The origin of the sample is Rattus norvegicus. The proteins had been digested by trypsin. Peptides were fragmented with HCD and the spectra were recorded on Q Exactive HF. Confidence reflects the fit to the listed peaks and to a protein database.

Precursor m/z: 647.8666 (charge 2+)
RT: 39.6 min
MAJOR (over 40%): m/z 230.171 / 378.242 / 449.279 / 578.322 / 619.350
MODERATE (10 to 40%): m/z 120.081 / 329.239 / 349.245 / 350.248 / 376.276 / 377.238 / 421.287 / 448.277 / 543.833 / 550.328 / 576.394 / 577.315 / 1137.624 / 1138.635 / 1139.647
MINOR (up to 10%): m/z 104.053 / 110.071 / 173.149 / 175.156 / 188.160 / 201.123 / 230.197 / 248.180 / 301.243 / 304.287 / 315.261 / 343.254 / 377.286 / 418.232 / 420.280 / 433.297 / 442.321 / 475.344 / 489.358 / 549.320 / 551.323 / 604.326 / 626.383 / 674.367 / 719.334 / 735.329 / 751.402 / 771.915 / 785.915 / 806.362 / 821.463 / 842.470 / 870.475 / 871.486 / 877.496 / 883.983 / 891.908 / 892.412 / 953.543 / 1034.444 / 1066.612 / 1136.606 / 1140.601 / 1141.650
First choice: [TMT6plex]-GMWDSIK[TMT6plex]
Probability correct: 0.90
Monoisotopic mass: 1293.7157 Da
Bond coverage: 4 of 6
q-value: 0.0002
Precursor neutral mass: 1293.719 Da
Stretches of unproven order: G1-M2, W3-D4
Peak labels:
376.276,y1 +K[TMT6plex]
489.358,y2 +I
576.394,y3 +S
877.496,y5 +WD
418.232,b2 +[TMT6plex]-GM
719.334,b4 +WD
806.362,b5 +S
104.053,M immonium
230.171,intact tag